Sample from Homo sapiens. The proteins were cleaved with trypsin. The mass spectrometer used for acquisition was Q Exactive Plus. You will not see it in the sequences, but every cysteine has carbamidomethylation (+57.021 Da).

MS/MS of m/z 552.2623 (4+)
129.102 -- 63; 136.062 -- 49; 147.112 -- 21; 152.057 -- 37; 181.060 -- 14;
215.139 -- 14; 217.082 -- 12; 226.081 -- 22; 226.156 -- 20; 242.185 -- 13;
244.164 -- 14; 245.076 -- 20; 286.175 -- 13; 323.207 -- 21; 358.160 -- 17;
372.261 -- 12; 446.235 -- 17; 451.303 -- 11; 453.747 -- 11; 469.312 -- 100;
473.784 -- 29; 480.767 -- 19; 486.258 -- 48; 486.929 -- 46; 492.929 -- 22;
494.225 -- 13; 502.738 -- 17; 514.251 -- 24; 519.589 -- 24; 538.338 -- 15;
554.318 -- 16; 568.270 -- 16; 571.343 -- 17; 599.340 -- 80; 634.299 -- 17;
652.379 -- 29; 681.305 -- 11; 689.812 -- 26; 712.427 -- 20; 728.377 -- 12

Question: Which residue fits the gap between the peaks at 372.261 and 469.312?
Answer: The interval measures 97.051 and matches proline (P), residue mass 97.053.

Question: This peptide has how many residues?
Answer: It has 18 residues.

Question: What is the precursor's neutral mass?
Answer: 2205.020 Da = 4 × (m/z − 1.00728).

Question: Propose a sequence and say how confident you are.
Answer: LKEDILENEDEQNS[+79.9663]PPKK
Confidence in the match: confident
Alternative assignments: nothing close

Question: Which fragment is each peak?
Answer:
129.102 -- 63 y1-H2O; 136.062 -- 49 n/a; 147.112 -- 21 y1; 152.057 -- 37 n/a; 181.060 -- 14 n/a;
215.139 -- 14 n/a; 217.082 -- 12 n/a; 226.081 -- 22 n/a; 226.156 -- 20 n/a; 242.185 -- 13 b2;
244.164 -- 14 n/a; 245.076 -- 20 n/a; 286.175 -- 13 n/a; 323.207 -- 21 internal-PPK; 358.160 -- 17 internal-EDI;
372.261 -- 12 y3; 446.235 -- 17 n/a; 451.303 -- 11 y4-H2O; 453.747 -- 11 n/a; 469.312 -- 100 y4;
473.784 -- 29 n/a; 480.767 -- 19 n/a; 486.258 -- 48 b4; 486.929 -- 46 n/a; 492.929 -- 22 n/a;
494.225 -- 13 n/a; 502.738 -- 17 n/a; 514.251 -- 24 n/a; 519.589 -- 24 n/a; 538.338 -- 15 y5-H3PO4;
554.318 -- 16 n/a; 568.270 -- 16 n/a; 571.343 -- 17 a5; 599.340 -- 80 b5; 634.299 -- 17 y11-H3PO4++;
652.379 -- 29 y6-H3PO4; 681.305 -- 11 n/a; 689.812 -- 26 n/a; 712.427 -- 20 b6; 728.377 -- 12 n/a

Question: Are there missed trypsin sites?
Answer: It contains 2, located after K2 and K17.

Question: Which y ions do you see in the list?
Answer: y1, y3 and y4.